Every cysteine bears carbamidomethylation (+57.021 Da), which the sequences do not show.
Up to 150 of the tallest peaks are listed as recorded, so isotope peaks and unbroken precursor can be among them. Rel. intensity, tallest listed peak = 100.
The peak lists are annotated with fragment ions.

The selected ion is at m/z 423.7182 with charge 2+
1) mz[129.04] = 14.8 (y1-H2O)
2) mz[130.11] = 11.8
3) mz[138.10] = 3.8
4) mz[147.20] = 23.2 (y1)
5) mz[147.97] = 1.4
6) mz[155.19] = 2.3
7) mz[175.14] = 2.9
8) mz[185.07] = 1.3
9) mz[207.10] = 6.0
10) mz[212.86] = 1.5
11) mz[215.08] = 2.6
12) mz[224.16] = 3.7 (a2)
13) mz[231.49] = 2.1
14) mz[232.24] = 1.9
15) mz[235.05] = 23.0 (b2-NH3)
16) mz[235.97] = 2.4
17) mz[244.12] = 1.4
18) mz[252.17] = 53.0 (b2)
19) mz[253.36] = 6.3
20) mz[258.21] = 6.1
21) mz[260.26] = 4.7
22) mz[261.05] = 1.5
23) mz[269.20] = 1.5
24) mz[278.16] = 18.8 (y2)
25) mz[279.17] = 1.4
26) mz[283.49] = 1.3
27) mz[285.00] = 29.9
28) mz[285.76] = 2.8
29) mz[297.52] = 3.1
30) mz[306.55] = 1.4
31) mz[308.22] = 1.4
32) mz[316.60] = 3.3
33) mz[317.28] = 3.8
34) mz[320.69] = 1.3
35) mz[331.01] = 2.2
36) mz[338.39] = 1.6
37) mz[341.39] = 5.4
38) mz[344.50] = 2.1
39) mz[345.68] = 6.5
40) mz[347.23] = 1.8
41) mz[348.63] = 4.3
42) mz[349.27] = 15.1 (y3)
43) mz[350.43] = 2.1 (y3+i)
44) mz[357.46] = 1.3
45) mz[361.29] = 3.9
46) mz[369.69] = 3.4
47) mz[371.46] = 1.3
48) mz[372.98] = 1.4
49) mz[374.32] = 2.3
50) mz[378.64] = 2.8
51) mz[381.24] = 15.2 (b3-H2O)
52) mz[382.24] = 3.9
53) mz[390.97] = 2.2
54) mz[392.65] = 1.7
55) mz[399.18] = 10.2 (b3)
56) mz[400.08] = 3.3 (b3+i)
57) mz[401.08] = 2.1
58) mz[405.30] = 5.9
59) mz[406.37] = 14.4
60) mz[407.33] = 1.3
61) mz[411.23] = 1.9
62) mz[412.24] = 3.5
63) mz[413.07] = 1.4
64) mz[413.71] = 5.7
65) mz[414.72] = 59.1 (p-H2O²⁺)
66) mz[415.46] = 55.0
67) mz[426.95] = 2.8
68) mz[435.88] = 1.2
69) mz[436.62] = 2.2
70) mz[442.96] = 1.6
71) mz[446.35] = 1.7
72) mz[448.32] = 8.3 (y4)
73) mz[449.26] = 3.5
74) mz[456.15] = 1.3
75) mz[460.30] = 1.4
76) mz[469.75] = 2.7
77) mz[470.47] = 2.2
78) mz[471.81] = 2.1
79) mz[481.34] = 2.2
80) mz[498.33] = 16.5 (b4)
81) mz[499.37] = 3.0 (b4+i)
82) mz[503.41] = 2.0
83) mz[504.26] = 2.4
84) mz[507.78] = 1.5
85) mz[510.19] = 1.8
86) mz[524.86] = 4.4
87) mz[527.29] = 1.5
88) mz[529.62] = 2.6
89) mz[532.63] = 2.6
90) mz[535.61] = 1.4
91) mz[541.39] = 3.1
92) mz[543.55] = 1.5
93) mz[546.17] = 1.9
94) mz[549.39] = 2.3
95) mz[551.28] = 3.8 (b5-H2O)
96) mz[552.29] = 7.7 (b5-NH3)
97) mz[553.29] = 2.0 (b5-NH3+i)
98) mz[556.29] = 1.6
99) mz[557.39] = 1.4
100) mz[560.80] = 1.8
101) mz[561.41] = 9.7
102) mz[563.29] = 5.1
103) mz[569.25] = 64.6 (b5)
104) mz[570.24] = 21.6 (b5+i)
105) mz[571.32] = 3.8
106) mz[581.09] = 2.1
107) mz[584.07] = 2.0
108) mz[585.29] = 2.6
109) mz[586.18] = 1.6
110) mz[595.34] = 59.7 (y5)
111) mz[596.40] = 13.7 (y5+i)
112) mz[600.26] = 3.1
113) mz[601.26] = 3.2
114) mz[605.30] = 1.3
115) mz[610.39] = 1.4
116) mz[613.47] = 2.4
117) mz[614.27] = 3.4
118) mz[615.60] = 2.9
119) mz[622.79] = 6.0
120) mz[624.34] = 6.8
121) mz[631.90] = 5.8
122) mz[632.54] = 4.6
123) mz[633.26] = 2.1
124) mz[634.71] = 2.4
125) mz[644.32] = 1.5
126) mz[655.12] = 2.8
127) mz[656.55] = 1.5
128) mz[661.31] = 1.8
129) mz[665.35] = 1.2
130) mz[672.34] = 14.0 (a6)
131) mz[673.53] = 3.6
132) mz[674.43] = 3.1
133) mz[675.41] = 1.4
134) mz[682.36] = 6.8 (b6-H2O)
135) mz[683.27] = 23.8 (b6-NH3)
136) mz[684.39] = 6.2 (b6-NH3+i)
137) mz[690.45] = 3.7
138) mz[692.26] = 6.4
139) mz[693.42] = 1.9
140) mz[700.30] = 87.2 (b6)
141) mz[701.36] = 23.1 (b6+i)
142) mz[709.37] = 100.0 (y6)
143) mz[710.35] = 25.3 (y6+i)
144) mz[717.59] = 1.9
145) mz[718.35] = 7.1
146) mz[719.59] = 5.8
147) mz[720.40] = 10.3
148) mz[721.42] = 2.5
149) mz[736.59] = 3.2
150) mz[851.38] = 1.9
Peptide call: HNFVAMK
Estimated confidence: confident, 99%
Modifications: none
Monoisotopic mass: 845.4218 Da
Intensity explained: 62%
Bond coverage: 6 of 6
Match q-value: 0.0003
From protein: Eukaryotic translation initiation factor 3 subunit A (Os01g0120800, Q0JR43)
Location: 492-498
Taxon: Oryza sativa

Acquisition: Sample species: Oryza sativa. Recorded for this sample: material: undifferentiated cultured cells; extract: tryptic digest. Digested with trypsin. The mass spectrometer was LTQ Orbitrap. Low-resolution MS/MS; allow 0.5 m/z on fragment masses.